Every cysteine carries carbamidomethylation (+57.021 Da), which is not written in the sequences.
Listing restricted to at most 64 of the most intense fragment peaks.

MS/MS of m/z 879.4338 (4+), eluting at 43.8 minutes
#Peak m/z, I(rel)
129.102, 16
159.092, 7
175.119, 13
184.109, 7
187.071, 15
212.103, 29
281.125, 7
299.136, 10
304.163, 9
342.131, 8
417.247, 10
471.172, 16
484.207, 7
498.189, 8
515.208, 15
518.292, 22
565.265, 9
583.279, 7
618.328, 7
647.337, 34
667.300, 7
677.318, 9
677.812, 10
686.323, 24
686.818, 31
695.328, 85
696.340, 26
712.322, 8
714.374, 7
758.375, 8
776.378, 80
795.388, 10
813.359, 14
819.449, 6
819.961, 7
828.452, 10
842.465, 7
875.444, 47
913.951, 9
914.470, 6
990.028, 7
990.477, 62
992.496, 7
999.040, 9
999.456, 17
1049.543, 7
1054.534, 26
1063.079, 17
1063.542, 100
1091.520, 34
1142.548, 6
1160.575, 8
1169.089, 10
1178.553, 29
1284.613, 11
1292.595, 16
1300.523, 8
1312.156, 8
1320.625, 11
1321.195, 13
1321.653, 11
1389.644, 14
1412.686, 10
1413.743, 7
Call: EGLN(+0.98)SVIKPTQYKPVPDEEPNSTDVEETLER
Posterior probability: 95%
Other candidates: -
Calculated mass: 3513.6999 Da
Share of listed intensity explained: 74%
Bond coverage: 16 of 30
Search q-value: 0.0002
Protein's organism: Homo sapiens
Order not fixed by the main ion series: E1-G2, L3-I7, P9-V15, P16-E19
Peaks accounted for: 175.12 (y1) | 184.11 (internal PN-CO) | 187.07 (b2) | 212.10 (internal PN) | 281.13 (internal PNS-H2O) | 299.14 (internal PNS) | 304.16 (y2) | 342.13 (internal PDE) | 417.25 (y3) | 471.17 (internal PDEE) | 484.21 (b5-H2O) | 515.21 (internal PNSTD) | 518.29 (y4) | 583.28 (b6-H2O) | 618.33 (internal PTQYK) | 647.34 (y5) | 686.32 (y12-H2O^2) | 686.82 (y12-NH3^2) | 695.33 (y12^2) | 714.37 (b7) | 758.38 (y6-H2O) | 776.38 (y6) | 819.45 (b15-H2O^2) | 828.45 (b15^2) | 842.47 (b8) | 875.44 (y7) | 990.48 (y8) | 1054.53 (b19-H2O^2) | 1063.54 (b19^2) | 1091.52 (y9) | 1160.58 (b21-NH3^2) | 1169.09 (b21^2) | 1178.55 (y10) | 1292.60 (y11) | 1320.63 (b24^2) | 1389.64 (y12)

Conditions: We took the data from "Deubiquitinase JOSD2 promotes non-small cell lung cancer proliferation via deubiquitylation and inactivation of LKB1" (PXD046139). The sample originates from Homo sapiens. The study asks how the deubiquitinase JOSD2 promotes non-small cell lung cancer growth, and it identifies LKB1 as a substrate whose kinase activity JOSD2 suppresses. The enzyme used for digestion was trypsin. Spectra from Q Exactive Plus, fragmentation method HCD.